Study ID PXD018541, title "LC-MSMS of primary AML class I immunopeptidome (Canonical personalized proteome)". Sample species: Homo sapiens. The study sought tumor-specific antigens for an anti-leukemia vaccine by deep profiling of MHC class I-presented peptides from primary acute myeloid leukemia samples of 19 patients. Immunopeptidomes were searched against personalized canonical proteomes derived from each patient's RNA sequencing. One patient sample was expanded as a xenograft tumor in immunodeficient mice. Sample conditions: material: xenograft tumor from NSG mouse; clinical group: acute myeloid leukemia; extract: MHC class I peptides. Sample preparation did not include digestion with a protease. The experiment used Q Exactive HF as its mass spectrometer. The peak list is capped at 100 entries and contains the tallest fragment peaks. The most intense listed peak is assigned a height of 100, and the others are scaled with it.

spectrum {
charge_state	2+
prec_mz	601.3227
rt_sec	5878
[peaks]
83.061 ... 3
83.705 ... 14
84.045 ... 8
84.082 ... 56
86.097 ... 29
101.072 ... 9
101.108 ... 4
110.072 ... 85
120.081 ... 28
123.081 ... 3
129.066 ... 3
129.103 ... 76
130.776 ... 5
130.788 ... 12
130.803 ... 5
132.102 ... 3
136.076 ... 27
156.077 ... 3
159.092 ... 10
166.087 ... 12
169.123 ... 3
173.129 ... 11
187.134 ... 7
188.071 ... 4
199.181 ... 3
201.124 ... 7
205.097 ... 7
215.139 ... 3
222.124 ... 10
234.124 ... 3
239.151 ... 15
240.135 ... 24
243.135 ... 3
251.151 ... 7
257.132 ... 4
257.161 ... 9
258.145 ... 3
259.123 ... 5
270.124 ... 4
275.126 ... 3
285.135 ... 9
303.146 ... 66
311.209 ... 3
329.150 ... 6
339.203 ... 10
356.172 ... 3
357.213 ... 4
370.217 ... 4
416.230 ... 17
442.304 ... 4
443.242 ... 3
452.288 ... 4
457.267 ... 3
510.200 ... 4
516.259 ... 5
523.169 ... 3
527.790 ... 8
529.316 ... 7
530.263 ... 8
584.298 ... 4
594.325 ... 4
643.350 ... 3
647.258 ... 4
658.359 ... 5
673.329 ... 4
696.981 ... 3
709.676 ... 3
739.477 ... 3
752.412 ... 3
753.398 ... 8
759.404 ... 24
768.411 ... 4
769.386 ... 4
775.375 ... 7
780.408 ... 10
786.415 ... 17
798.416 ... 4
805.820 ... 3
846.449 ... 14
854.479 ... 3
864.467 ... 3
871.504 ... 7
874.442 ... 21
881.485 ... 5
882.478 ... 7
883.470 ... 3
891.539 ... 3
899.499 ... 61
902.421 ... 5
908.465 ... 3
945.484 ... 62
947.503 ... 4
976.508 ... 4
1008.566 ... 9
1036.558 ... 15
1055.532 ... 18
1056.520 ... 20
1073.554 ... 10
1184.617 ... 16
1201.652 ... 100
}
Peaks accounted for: immonium H 110.072, y2+ 303.146, y7+ 945.484, b7+ 899.499, immonium K-NH3 84.082, immonium L/I 86.097, immonium F 120.081, b2-NH3+ 240.135, y6+ 759.404, y8-NH3+ 1056.520, y8-H2O+ 1055.532, b6+ 786.415, y3+ 416.230, b8+ 1036.558, b2-H2O+ 239.151, y1+ 166.087, immonium W 159.092, y2-H2O+ 285.135, b2+ 257.161, immonium Q 101.072, a8+ 1008.566, immonium E-H2O 84.045, int(WTEI) 530.263, b7-NH3+ 882.478, a7+ 871.504, int(LH) 251.151, y4+ 529.316, b7-H2O+ 881.485, y5+ 658.359, b6-NH3+ 769.386, b6-H2O+ 768.411, b5+ 673.329, a1+ 101.108, int(EI) 243.135, b3+ 443.242, int(TEIL) 457.267, int(EI-CO) 215.139
Likeliest peptide: KQWTEILHF
Estimated confidence: 99%
Monoisotopic mass: 1200.6291 Da
Error: +1.4 ppm
Share of listed intensity explained: 56%
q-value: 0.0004
Organism: Homo sapiens
Observed mass: 1200.631 Da